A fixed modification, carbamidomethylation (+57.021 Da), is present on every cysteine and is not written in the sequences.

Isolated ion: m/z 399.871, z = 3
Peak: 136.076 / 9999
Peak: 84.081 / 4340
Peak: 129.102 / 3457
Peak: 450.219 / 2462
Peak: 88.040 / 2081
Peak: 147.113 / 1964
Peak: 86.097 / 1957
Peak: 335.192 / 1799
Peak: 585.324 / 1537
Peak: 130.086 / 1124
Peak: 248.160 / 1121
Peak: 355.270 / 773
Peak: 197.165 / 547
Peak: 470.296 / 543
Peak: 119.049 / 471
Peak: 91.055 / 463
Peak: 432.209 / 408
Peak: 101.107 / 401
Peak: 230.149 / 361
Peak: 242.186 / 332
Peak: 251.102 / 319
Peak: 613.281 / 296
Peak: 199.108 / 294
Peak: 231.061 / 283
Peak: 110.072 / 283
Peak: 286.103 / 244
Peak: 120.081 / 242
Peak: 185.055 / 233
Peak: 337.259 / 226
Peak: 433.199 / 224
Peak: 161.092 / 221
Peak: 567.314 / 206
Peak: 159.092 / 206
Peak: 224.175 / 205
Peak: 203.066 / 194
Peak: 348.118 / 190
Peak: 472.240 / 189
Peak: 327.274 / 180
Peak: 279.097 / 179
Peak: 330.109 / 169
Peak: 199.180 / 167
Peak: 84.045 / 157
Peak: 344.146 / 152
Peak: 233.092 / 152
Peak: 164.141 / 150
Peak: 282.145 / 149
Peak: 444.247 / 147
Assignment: KLIDDYDSTK
How sure: 99%
Formula: C52H84N12O20
Matched intensity: 89%
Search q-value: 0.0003
Protein's organism: Homo sapiens
Neutral mass: 1196.591 Da
Residues whose order the peaks leave open: K1-L2
Assigned peaks:
84.08	immonium K-NH3
86.10	immonium L/I
88.04	immonium D
101.11	a1
129.10	y1-H2O
130.09	y1-NH3
136.08	immonium Y
147.11	y1
159.09	y3-H2O 2+
185.06	int(DS-H2O)
203.07	int(DS)
224.18	b2-H2O
230.15	y2-H2O
231.06	int(DD)
242.19	b2
248.16	y2
251.10	int(DY-CO)
279.10	int(DY)
327.27	a3
335.19	y3
337.26	b3-H2O
344.15	int(IDD)
355.27	b3
432.21	b7 2+
450.22	y4
470.30	b4
567.31	b5-H2O
585.32	b5
613.28	y5

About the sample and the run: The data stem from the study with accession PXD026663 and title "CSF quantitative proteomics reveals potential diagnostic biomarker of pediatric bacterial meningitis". Taxonomy: Homo sapiens. Experimental condition: material: cerebrospinal fluid. The digestion used trypsin. Instrument of acquisition: Q Exactive. Multiply charged fragments may be listed at their singly charged m/z, since the data were charge-deconvoluted.